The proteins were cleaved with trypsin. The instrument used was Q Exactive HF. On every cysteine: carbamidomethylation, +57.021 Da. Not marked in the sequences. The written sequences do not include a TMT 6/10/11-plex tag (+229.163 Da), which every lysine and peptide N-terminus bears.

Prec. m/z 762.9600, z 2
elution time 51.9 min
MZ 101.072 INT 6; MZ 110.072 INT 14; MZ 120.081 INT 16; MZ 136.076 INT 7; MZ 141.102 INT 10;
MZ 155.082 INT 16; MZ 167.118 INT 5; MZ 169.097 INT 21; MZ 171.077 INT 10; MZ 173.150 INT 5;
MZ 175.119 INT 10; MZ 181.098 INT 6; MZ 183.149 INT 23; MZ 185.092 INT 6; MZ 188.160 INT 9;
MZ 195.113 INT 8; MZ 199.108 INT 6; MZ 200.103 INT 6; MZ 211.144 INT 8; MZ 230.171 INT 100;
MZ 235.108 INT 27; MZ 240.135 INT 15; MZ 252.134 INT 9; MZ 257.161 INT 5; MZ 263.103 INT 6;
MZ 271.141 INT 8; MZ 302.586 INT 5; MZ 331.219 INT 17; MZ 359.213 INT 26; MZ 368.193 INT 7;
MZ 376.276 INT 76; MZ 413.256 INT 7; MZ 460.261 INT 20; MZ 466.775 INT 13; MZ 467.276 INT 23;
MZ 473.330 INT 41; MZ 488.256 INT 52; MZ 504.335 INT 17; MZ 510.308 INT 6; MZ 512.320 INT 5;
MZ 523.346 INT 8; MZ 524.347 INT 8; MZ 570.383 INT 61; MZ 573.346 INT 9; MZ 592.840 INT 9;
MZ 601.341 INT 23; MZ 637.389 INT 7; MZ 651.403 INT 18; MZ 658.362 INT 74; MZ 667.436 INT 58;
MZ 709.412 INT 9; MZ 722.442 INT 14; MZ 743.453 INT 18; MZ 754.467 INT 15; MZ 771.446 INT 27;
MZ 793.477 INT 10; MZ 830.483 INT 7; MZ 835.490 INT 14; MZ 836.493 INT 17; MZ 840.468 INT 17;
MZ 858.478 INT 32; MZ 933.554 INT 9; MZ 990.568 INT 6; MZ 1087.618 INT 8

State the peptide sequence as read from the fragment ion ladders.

Neutral precursor mass: 1523.905 Da, from m/z 762.9600 at charge 2+.

Beginning at water plus a proton (19.018), read the y ions from the C-terminus:
y1 376.276: +357.258 = K(+229.16)
y2 473.330: +97.054 = P
y3 570.383: +97.053 = P
y4 667.436: +97.053 = P
y5 754.467: +87.031 = S
Step from the last y ion to MH+: 770.45 = a gap, not read here

Reading the b ions from the N-terminus, with a proton (1.007) as the start:
b1 359.213: +358.206 = E with the terminal +229.16
b2 488.256: +129.043 = E
b3 601.341: +113.085 = L/I
b4 658.362: +57.021 = G
b5 771.446: +113.084 = L/I
b6 858.478: +87.032 = S

The matching peptide is EELGISPPPK; 1523.896 Da is its calculated mass. These steps cannot tell L from I.

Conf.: firm, 99%
Peak identities: 376.276 y1, 473.330 y2, 570.383 y3, 667.436 y4, 754.467 y5, 359.213 b1, 488.256 b2, 601.341 b3, 658.362 b4, 771.446 b5, 858.478 b6, 840.468 b6-H2O, 331.219 a1, 460.261 a2, 573.346 a3, 743.453 a5, 830.483 a6, 167.118 int. PP-CO, 185.092 int. SP, 195.113 int. PP, 230.171 intact tag